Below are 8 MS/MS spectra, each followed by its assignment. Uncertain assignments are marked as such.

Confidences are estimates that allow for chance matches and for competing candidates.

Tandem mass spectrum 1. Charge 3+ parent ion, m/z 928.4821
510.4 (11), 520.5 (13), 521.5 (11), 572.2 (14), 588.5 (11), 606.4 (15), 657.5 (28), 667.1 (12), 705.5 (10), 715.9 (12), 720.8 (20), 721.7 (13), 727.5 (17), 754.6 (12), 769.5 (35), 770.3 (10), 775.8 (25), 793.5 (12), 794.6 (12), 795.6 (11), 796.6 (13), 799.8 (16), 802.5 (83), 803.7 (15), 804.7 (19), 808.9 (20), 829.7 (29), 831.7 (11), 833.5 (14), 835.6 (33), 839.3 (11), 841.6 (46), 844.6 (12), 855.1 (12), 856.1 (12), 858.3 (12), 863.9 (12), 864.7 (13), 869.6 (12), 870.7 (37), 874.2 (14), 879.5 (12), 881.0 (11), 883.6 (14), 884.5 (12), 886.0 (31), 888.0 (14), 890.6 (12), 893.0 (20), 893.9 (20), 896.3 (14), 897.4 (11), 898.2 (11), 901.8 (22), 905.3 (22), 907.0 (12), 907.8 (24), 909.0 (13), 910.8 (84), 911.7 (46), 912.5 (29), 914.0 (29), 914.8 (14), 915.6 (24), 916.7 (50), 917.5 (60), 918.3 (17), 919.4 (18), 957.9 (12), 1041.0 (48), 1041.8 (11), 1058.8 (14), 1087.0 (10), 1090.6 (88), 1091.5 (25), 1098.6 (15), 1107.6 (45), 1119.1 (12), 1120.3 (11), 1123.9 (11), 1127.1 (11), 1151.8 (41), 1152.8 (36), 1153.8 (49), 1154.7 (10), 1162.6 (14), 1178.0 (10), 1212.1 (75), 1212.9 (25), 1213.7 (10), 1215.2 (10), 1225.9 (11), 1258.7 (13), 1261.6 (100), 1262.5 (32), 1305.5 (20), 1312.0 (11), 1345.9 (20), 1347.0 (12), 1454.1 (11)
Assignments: no ion series assigned
Top hit: no peptide assigned

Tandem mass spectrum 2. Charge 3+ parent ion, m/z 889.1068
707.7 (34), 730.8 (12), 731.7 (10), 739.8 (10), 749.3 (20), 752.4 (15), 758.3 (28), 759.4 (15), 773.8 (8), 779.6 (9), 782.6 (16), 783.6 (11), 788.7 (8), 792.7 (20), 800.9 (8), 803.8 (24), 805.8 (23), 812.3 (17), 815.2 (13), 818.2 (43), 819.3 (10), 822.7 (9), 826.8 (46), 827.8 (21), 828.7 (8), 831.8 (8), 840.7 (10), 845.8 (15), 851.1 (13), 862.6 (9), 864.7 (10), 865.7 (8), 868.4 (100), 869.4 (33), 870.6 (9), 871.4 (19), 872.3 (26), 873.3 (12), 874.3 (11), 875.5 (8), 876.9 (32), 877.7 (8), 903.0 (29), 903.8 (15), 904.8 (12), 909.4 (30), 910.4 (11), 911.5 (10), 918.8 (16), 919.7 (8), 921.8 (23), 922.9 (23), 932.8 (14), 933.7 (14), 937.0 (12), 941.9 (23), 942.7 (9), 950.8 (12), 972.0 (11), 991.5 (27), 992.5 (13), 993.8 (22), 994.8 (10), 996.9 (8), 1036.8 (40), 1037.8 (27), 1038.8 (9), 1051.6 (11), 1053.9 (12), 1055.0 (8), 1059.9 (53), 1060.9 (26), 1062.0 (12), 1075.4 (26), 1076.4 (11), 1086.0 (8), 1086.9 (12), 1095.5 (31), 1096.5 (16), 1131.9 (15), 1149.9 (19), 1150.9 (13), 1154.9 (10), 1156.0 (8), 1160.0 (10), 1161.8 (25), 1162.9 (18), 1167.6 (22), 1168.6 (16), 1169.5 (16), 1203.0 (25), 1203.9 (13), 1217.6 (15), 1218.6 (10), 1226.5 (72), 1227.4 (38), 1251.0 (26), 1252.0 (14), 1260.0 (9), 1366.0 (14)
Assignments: 752.4 = y13(2+); 991.5 = y17(2+); 1059.9 = y18(2+); 1095.5 = y19(2+); 1226.5 = y21(2+); 818.2 = y21(3+); 707.7 = b12(2+); 1075.4 = b18(2+); 1167.6 = b20(2+); 1203.0 = b21(2+); 773.8 = y20-18(3+)
Top hit: LVDFAHVTYDHDTIDEN[+0.9840]YLAALK isolated at M+1
Estimated confidence: probable
Modified residues: deamidation on N17; Theoretical neutral mass: 2663.2755 Da

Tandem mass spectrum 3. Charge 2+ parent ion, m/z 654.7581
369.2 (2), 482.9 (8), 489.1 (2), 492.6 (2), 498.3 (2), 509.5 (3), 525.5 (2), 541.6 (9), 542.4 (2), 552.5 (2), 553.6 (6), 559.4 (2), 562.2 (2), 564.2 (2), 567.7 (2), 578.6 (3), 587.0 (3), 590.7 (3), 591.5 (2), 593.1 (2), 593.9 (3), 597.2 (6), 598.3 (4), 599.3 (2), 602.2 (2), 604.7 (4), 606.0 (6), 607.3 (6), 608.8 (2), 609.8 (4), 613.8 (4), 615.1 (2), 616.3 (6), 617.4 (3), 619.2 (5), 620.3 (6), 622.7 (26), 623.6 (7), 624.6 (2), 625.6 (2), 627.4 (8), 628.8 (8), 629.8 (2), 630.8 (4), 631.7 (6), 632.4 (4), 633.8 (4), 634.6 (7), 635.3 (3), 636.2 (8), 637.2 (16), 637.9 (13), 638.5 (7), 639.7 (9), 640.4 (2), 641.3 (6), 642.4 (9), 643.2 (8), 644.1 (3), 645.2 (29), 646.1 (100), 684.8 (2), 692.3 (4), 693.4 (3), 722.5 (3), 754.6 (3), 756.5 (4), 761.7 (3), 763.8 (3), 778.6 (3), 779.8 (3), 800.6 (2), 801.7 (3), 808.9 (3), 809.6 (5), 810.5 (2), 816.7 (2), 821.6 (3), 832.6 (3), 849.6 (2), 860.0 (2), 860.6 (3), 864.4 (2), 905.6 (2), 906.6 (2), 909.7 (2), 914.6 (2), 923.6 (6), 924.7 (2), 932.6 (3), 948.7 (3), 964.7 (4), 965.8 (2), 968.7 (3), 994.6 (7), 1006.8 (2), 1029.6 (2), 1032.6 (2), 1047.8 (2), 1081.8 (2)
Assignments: 607.3 = y5; 369.2 = b3-17; 646.1 = prec-18(2+)
Top hit: QWANSDDDDSR
Estimated confidence: probable
Modified residues: none; Theoretical neutral mass: 1307.5014 Da

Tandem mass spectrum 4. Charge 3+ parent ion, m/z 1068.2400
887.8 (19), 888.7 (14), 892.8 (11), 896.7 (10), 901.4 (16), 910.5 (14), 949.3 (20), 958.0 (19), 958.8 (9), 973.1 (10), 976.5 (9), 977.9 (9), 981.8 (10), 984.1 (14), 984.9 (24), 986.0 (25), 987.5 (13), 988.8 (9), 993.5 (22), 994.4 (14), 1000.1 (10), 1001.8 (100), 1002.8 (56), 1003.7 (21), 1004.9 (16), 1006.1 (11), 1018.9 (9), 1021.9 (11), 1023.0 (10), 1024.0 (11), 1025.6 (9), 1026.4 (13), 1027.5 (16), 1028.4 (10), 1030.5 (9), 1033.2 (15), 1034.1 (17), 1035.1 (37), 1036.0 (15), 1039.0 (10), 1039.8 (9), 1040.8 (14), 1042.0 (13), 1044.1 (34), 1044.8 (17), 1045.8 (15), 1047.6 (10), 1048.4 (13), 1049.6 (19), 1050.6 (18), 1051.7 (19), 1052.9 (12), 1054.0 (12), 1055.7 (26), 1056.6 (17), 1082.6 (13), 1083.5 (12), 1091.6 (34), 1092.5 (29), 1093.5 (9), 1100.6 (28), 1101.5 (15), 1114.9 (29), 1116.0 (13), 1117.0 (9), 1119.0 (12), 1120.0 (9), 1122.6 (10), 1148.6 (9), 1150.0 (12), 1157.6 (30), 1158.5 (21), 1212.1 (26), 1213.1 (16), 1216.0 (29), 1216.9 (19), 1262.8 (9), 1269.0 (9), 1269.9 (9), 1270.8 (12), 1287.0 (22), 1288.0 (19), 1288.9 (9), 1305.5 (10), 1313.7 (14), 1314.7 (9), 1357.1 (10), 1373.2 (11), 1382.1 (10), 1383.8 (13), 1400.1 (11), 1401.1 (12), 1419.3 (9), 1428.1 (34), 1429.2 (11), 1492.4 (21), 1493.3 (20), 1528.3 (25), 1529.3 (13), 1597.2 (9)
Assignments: 887.8 = y9; 1001.8 = y10; 1114.9 = y11; 1216.0 = y12; 1287.0 = y13; 1400.1 = y14; 1044.1 = b21(2+); 1357.1 = b27(2+); 1428.1 = b29(2+); 1528.3 = b31(2+); 1269.0 = y13-18; 1382.1 = y28(2+) or y14-18; 888.7 = y9+i; 1002.8 = y10+i; 1116.0 = y11+i; 1216.9 = y12+i; 1288.0 = y13+i; 1401.1 = y14+i
Top hit: N[+0.9840]SVHYPVAFLATTSVGGVLATLNPLTSAAEAK isolated at M+2
Estimated confidence: outside chance

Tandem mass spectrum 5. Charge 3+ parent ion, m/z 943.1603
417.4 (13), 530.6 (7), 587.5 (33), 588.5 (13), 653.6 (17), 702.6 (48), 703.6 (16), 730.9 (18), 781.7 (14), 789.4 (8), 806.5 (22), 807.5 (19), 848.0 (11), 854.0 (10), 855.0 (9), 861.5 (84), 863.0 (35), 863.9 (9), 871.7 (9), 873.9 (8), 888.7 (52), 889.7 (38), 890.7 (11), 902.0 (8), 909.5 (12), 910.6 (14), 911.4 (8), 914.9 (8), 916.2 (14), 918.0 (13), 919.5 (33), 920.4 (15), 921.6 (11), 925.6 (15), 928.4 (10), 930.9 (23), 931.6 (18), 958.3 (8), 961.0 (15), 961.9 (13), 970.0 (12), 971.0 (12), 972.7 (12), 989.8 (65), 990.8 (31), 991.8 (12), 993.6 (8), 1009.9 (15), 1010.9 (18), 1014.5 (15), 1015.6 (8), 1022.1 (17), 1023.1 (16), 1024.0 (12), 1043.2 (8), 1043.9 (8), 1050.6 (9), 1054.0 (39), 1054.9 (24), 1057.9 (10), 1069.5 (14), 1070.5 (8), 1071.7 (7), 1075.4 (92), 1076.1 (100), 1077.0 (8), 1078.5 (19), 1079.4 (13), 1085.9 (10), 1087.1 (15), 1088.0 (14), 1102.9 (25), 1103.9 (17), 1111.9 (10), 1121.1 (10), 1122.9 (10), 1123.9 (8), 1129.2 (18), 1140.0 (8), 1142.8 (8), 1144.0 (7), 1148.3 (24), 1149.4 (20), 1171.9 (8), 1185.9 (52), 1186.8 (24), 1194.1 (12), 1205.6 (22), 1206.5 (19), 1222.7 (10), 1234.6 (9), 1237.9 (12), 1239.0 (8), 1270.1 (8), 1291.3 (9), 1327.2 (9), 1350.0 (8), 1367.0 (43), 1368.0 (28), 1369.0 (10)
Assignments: 417.4 = y3; 530.6 = y4; 587.5 = y5; 702.6 = y6; 888.7 = y7; 989.8 = y8; 1102.9 = y9; 730.9 = y12(2+); 653.6 = b6; 781.7 = b7; 863.0 = b15(2+); 919.5 = b16(2+); 1121.1 = b19(2+); 1270.1 = b22(2+); 993.6 = b9-17; 588.5 = y5+i; 703.6 = y6+i; 990.8 = y8+i; 1103.9 = y9+i
Top hit: INIVNVQNN[+0.9840]LDEPFLLTWDGIQNR isolated at M+1
Estimated confidence: outside chance
Next best: INIVN[+0.9840]VQNNLDEPFLLTWDGIQNR isolated at M+1 (outside chance); INIVNVQN[+0.9840]NLDEPFLLTWDGIQNR isolated at M+1 (outside chance); IN[+0.9840]IVNVQNNLDEPFLLTWDGIQNR isolated at M+1 (outside chance)

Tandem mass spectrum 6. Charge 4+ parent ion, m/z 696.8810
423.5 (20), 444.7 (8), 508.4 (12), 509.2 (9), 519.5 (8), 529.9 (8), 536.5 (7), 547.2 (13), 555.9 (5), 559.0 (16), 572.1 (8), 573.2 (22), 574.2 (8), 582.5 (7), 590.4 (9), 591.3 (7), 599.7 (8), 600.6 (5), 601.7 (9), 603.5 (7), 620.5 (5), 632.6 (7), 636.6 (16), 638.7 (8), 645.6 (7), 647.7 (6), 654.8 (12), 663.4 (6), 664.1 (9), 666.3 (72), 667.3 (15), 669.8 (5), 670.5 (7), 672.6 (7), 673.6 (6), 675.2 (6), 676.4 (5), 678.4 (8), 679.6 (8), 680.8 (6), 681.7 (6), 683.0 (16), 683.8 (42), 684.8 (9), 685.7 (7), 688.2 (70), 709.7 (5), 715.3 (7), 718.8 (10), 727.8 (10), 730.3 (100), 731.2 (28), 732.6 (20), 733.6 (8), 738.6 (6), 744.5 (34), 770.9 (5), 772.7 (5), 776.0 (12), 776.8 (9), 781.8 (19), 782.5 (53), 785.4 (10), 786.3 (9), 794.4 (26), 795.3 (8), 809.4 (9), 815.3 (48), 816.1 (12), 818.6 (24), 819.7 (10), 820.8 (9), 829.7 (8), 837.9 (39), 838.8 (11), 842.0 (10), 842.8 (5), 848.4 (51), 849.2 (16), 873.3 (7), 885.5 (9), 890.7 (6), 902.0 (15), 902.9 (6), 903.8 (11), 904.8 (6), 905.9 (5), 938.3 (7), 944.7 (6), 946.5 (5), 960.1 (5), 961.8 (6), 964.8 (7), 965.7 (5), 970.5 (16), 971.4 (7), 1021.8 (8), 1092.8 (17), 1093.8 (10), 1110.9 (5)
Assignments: 732.6 = y6; 508.4 = y9(2+); 730.3 = y13(2+); 794.4 = y14(2+); 837.9 = y15(2+); 902.0 = y17(2+); 744.5 = y21(3+); 782.5 = y22(3+); 815.3 = y23(3+); 848.4 = y24(3+); 664.1 = b13(2+); 727.8 = b15(2+); 885.5 = b17(2+); 970.5 = b19(2+); 733.6 = y6+i
Top hit: ELVVLSHGFGASQ[+0.9840]GAWEGLLPHLLPR
Estimated confidence: uncertain

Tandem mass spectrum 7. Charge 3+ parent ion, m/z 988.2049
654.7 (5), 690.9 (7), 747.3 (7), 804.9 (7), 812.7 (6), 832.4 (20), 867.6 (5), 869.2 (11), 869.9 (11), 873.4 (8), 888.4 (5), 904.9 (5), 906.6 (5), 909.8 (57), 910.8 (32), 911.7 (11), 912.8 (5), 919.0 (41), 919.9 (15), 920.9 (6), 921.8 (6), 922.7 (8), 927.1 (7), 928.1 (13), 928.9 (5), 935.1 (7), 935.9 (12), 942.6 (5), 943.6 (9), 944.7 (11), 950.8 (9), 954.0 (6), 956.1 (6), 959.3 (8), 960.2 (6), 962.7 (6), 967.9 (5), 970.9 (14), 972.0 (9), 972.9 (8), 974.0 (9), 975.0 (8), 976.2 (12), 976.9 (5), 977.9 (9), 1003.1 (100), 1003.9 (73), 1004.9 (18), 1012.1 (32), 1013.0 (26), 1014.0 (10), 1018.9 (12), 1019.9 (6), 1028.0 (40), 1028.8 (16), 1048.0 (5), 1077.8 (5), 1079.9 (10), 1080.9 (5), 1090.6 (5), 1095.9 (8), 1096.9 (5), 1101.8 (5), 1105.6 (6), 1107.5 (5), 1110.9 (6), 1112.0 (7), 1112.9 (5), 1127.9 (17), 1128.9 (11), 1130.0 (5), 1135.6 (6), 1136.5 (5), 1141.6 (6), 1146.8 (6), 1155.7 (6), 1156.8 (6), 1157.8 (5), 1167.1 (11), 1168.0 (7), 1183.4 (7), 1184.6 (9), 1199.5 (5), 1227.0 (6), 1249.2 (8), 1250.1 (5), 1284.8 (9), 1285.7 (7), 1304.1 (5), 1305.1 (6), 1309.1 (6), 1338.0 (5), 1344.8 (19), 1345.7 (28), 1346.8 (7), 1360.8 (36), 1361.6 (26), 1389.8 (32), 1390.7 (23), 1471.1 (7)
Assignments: 942.6 = y16(2+); 867.6 = b9; 869.2 = b16(2+); 1028.0 = b18(2+); 909.8 = y9 or b17-18(2+)
Top hit: GKPIAESAIIVHYIDEVW[+31.9898]PGTSPLLPK
Estimated confidence: outside chance

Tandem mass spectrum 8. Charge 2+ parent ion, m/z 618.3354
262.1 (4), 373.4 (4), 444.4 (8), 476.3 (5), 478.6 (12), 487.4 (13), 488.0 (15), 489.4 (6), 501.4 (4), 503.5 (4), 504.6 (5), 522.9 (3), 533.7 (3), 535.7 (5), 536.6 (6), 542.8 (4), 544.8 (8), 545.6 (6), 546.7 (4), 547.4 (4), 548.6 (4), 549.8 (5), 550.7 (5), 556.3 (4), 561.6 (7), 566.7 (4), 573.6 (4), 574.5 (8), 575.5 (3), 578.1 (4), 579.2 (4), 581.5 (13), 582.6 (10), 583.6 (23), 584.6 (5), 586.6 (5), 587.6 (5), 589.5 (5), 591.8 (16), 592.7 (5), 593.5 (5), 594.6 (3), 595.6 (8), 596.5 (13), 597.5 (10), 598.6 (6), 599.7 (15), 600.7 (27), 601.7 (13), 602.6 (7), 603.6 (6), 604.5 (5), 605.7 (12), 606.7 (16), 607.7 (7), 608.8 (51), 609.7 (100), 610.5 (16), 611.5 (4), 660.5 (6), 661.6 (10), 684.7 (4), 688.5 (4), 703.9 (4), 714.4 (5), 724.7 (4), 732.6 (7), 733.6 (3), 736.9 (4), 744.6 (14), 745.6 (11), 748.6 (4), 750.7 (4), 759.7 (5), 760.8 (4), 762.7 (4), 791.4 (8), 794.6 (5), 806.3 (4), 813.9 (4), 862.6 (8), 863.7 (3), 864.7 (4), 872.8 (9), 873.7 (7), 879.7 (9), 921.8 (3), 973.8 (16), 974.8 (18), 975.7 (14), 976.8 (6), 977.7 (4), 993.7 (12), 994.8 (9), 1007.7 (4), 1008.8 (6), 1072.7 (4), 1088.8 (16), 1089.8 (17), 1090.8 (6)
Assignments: 444.4 = y4; 581.5 = y5; 744.6 = y6; 872.8 = y7; 973.8 = y8; 544.8 = y9(2+); 791.4 = b6; 862.6 = b7; 1088.8 = b9; 608.8 = prec-18(2+); 863.7 = b7+i
Top hit: FNTQYHALLK isolated at M+1
Estimated confidence: secure
Modified residues: none; Theoretical neutral mass: 1233.6506 Da

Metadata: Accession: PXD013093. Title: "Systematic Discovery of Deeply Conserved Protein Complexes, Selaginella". The sample is from Selaginella moellendorffii. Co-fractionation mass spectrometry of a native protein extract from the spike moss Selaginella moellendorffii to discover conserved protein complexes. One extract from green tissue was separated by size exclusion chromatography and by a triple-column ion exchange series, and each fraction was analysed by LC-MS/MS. Proteins were proteolysed with trypsin. Instrument = Orbitrap Fusion Lumos. Fragment tolerance: 0.5 m/z.